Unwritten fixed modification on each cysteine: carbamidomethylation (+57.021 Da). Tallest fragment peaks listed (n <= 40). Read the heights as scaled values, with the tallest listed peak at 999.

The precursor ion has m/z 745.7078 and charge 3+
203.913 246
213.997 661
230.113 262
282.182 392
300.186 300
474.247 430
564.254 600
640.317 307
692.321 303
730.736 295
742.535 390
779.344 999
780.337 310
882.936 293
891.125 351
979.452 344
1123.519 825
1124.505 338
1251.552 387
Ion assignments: 564.254 y4 | 692.321 y5 +Q | 779.344 y6 +S | 979.452 y7 +K(lac) | 1123.519 y9 +GS | 1251.552 y10 +Q | 300.186 b3 +ISV | 282.182 b3-H2O | 230.113 internal-QT
ID: ISVATGALEAAQGSK(lac)SQCQTR [40%]
Neutral mass: 2234.102 Da

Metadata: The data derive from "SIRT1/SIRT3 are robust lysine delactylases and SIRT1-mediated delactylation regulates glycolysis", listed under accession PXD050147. This sample is of Homo sapiens origin. Sample details: strain: HepG2; material: cells; health: hepatoblastoma; genotype: SIRT1 knockout; extract: lysine lactylation peptide enrichment (pan anti-Kla). Digest: trypsin. The spectra come from Q Exactive HF, and fragmentation was by HCD.